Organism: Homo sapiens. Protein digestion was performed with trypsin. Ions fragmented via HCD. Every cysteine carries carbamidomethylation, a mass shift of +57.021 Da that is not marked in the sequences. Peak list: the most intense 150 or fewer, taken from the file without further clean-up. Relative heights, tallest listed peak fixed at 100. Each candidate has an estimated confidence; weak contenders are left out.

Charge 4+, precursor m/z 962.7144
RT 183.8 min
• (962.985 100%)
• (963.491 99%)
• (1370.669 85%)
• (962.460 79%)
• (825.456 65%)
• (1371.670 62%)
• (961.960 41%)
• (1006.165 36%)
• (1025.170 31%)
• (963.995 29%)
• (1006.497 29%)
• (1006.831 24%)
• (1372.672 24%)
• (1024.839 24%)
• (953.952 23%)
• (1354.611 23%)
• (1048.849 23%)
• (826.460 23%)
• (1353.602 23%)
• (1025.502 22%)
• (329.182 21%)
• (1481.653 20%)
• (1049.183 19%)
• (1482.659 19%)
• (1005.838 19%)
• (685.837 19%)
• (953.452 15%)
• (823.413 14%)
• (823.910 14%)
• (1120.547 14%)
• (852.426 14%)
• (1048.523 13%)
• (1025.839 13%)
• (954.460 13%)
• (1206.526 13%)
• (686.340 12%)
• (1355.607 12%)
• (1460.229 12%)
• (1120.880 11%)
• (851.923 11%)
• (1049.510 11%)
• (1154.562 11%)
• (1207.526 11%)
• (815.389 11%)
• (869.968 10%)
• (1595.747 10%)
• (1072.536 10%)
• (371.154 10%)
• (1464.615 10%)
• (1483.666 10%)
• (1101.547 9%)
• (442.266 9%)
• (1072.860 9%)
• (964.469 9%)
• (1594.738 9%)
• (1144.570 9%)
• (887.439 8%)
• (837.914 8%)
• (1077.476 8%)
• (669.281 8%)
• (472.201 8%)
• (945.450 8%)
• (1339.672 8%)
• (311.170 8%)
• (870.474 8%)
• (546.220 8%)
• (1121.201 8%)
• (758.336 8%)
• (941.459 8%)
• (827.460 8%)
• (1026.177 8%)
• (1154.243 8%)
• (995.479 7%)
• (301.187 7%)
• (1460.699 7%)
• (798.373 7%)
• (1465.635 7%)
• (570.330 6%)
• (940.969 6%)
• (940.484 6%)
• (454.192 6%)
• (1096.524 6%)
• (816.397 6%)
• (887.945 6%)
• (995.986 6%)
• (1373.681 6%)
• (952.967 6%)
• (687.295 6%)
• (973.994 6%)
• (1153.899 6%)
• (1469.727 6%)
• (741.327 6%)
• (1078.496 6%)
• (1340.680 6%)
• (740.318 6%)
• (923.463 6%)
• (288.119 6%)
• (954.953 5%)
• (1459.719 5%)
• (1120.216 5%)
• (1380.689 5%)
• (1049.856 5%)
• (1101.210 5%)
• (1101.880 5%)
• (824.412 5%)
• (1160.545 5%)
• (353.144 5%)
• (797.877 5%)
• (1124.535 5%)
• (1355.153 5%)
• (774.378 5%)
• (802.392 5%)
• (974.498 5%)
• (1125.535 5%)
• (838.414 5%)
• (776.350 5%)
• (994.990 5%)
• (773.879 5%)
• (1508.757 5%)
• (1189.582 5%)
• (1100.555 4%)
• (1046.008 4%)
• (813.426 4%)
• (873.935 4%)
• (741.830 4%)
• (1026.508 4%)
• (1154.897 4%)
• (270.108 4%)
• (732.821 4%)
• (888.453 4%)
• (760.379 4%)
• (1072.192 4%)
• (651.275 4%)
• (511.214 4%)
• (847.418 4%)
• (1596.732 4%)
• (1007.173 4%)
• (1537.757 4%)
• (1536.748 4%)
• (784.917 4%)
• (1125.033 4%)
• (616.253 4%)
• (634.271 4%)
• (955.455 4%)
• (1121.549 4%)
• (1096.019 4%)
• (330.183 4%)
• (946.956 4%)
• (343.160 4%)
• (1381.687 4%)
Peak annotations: 270.11 b3-H2O, 288.12 b3, 371.15 b4-H2O, 472.20 b5-H2O, 546.22 int. PEGFD, 570.33 y6, 616.25 b7-H2O, 634.27 b7, 685.84 y14++, 686.34 y14++ iso1, 687.30 b8-H2O, 758.34 b9-H2O, 776.35 b9, 825.46 y9, 826.46 y9 iso1, 827.46 y9 iso2, 847.42 y17++, 873.94 y18-H2O++, 923.46 y10-NH3, 940.48 y10, 946.96 y20++, 1005.84 y30+++, 1006.17 y30+++ iso1, 1006.50 y30+++ iso2, 1006.83 y30+++ iso3, 1024.84 y31+++, 1025.17 y31+++ iso1, 1025.50 y31+++ iso2, 1025.84 y31+++ iso3, 1048.52 y32+++, 1048.85 y32+++ iso1, 1049.18 y32+++ iso2, 1049.51 y32+++ iso3, 1072.19 y33+++, 1072.54 y33+++ iso1, 1101.21 y34+++, 1101.55 y34+++ iso1, 1101.88 y34+++ iso2, 1120.22 y35+++, 1120.55 y35+++ iso1, 1120.88 y35+++ iso2, 1144.57 y12, 1153.90 y36+++, 1154.24 y36+++ iso1, 1370.67 y14, 1371.67 y14 iso1, 1372.67 y14 iso2, 1373.68 y14 iso3, 1459.72 y29++, 1460.23 y29++ iso1, 1469.73 y15, 1536.75 y31++
Rank 1: ADTTTGSAAGPPLSEDDKLQGAASHVPEGFDPTGPAGLGR (confidence 90%)
PTMs: none; Calculated monoisotopic mass: 3846.8297 Da; Error: -0.3 ppm; Source protein: Histone-lysine N-methyltransferase EHMT1 (EHMT1, Q9H9B1); Taxon: Homo sapiens